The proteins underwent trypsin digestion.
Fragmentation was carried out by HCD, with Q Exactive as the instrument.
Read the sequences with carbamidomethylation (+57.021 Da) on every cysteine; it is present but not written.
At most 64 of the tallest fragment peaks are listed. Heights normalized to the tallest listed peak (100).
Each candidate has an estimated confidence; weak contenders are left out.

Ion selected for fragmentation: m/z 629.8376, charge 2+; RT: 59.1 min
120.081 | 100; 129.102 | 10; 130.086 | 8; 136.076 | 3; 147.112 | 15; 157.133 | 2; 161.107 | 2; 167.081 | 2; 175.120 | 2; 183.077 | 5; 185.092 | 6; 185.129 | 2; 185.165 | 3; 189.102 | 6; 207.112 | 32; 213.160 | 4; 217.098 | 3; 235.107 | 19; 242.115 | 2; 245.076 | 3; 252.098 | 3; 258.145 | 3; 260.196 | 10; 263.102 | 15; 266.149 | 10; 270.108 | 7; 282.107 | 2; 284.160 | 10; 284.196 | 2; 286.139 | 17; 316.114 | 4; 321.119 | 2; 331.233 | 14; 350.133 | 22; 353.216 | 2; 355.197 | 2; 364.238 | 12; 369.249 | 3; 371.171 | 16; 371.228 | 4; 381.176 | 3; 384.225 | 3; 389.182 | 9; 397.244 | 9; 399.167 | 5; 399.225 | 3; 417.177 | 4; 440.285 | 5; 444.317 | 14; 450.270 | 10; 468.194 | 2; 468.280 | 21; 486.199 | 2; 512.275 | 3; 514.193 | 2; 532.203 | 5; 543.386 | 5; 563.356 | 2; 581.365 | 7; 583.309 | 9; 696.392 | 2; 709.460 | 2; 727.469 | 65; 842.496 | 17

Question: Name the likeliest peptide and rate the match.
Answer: [Gln->pyro-Glu]-QASFDPSVLAIK
Confidence: confident, 99%

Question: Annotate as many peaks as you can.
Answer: 120.081 (immonium F) | 727.469 (y7) | 207.112 (int. SF-CO) | 350.133 (int. SFD) | 468.280 (int. PSVLA) | 235.107 (int. SF) | 842.496 (y8) | 147.112 (y1) | 263.102 (int. FD) | 331.233 (y3) | 444.317 (y4) | 364.238 (y7^2+) | 266.149 (int. PSV-H2O) | 284.160 (int. PSV) | 129.102 (y1-H2O) | 260.196 (y2) | 389.182 (a4) | 397.244 (int. PSVL) | 130.086 (y1-NH3) | 270.108 (b3) | 581.365 (int. PSVLAI) | 185.092 (int. PS) | 532.203 (b5) | 183.077 (b2) | 399.167 (b4-H2O) | 543.386 (y5) | 213.160 (int. VL) | 417.177 (b4) | 371.228 (int. SVLA) | 252.098 (b3-H2O) | 217.098 (int. SF-H2O) | 185.165 (int. VL-CO) | 514.193 (b5-H2O) | 185.129 (int. LA) | 284.196 (int. VLA) | 242.115 (a3) | 167.081 (int. PS-H2O) | 709.460 (y7-H2O) | 157.133 (int. LA-CO)

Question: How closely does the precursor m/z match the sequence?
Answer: Error +0.1 ppm vs. calculated m/z 629.8375.

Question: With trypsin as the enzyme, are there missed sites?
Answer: None.